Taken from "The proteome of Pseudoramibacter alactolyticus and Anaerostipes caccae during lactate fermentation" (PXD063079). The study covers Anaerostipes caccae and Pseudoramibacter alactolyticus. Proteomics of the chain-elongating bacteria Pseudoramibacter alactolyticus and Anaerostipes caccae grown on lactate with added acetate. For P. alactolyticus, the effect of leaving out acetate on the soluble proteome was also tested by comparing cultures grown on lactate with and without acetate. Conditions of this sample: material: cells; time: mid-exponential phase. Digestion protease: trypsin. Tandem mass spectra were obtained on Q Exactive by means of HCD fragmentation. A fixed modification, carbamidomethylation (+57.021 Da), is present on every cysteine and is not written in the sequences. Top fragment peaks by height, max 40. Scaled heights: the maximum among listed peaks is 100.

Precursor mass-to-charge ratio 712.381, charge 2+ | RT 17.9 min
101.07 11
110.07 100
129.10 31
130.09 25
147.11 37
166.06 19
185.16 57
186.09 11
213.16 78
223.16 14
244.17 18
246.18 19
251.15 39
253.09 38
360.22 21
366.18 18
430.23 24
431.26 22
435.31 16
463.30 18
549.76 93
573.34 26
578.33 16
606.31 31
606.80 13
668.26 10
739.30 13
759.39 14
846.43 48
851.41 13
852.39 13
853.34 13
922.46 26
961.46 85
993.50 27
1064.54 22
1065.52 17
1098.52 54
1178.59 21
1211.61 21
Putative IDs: {"IVIHDSADAAANVK": 0.99}
Calculated mass: 1422.7467 Da; Backbone bonds with an ion: 11 of 13; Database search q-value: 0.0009; Protein: Uncharacterized protein (HMP0721_1535, E6MHQ0); Protein positions: 129-142; Taxon: Pseudoramibacter alactolyticus; Residues the ladder does not order: I1-V2, A7-D8
Assigned peaks:
101.07 11 unknown
110.07 100 imm H
129.10 31 y1-H2O
130.09 25 y1-NH3
147.11 37 y1
166.06 19 unknown
185.16 57 a2
186.09 11 int(AN)
213.16 78 b2
223.16 14 int(IH-CO)
244.17 18 unknown
246.18 19 y2
251.15 39 int(IH)
253.09 38 int(HD)
360.22 21 y3
366.18 18 int(IHD)
430.23 24 unknown
431.26 22 y4
435.31 16 a4
463.30 18 b4
549.76 93 y11++
573.34 26 y6
578.33 16 b5
606.31 31 y12++
606.80 13 unknown
668.26 10 unknown
739.30 13 unknown
759.39 14 y8
846.43 48 y9
851.41 13 unknown
852.39 13 unknown
853.34 13 unknown
922.46 26 b9
961.46 85 y10
993.50 27 b10
1064.54 22 b11
1065.52 17 unknown
1098.52 54 y11
1178.59 21 b12
1211.61 21 y12